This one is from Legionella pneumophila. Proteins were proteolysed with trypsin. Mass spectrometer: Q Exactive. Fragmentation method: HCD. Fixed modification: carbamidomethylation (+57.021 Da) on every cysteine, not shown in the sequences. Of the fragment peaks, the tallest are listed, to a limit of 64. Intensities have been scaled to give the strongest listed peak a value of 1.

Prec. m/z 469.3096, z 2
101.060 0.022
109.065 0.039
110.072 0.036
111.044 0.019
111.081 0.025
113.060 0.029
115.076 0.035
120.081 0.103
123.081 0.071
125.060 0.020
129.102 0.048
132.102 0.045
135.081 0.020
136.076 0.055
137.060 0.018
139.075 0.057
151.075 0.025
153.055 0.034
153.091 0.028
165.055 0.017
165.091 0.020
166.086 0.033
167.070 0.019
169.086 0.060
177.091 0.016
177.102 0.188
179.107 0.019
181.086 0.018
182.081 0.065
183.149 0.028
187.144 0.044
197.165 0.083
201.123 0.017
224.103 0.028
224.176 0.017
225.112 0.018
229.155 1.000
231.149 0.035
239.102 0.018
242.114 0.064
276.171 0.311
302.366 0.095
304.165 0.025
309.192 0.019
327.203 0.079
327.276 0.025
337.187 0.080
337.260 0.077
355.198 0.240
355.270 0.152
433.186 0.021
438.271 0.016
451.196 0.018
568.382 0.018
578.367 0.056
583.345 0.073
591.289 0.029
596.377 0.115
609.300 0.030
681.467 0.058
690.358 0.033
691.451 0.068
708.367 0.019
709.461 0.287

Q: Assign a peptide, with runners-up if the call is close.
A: KLIPGSLPL [0.98]

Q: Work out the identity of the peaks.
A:
132.102	y1
201.123	internal SL
224.103	internal PGS-H2O
224.176	b2-H2O
229.155	y2
242.114	internal PGS
327.276	a3
337.260	b3-H2O
355.198	internal IPGS
355.270	b3
568.382	a6
578.367	b6-H2O
583.345	y6
596.377	b6
681.467	a7
691.451	b7-H2O
709.461	b7

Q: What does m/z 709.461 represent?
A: The signal at m/z 709.461 is annotated b7: the first 7 residues (KLIPGSL), charge 1+.

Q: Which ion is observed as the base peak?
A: m/z: 229.155 | Ion: y2 | Description: the last 2 residues (PL), charge 1+